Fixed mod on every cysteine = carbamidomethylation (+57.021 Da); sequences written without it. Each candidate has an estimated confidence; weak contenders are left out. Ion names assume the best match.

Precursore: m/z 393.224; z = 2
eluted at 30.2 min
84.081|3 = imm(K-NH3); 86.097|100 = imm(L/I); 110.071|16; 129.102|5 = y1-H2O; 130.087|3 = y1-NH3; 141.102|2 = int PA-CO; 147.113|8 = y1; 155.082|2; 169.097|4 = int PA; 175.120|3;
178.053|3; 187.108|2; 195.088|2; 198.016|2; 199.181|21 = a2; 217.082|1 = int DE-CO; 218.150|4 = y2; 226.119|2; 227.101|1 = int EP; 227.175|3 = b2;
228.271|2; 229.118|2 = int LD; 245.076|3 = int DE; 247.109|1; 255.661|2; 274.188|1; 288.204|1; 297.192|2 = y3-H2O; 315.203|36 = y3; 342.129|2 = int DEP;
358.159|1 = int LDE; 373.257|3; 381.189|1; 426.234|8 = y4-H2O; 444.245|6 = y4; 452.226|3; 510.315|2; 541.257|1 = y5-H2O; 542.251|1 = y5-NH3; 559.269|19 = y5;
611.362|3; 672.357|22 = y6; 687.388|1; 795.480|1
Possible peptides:
  ILDEPAK	firm
Intensity explained: 83%
Backbone bonds with an ion: 6 of 6
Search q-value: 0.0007
Protein match: Catalase (LOC112461037, A0A6J1QHI9)
Residues: 451-457
Observed mass: 784.433 Da
Order taken from the database: none
Likely co-fragmented peptide: HGSVALTHVVR (3+), giving y1 = 175.120 | b2 = 195.088 | y2 = 274.188 | y3 = 373.257 | b4 = 381.189 | b5 = 452.226 | y4 = 510.315 | y5 = 611.362 | y7 = 795.480

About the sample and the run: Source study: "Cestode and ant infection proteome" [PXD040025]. The material is from Temnothorax nylanderi. enzyme=trypsin. MS/MS on Q Exactive HF, fragmentation by HCD.